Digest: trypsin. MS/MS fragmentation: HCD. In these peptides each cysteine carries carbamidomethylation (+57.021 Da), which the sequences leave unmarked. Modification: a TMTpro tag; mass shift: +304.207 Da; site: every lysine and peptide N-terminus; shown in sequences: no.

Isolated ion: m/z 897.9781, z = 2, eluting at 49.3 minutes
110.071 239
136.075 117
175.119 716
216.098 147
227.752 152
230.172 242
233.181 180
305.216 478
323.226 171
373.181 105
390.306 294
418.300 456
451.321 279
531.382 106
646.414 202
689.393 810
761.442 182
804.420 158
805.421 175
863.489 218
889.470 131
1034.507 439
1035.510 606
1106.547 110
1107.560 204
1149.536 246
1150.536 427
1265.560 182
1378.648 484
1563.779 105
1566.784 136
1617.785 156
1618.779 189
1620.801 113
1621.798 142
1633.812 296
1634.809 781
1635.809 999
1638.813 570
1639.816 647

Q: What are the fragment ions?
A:
| m/z | ion |
|---|---|
| 175.119 | y1 |
| 689.393 | y6 |
| 804.420 | y7 |
| 1034.507 | y9 |
| 1149.536 | y10 |
| 418.300 | b1 |
| 531.382 | b2 |
| 646.414 | b3 |
| 761.442 | b4 |
| 1106.547 | b7 |
| 373.181 | y3-17 |
| 390.306 | a1 |
| 889.470 | precursor-17^2 |
| 305.216 | cleaved tag |

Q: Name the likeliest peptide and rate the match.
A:
1. ILDDTEDTVVSQR 99%

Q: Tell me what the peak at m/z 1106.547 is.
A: You are looking at b7 at m/z 1106.547, which corresponds to the first 7 residues (ILDDTED), charge 1+.

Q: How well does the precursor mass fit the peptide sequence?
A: +4.7 ppm, based on a calculated m/z of 897.9739.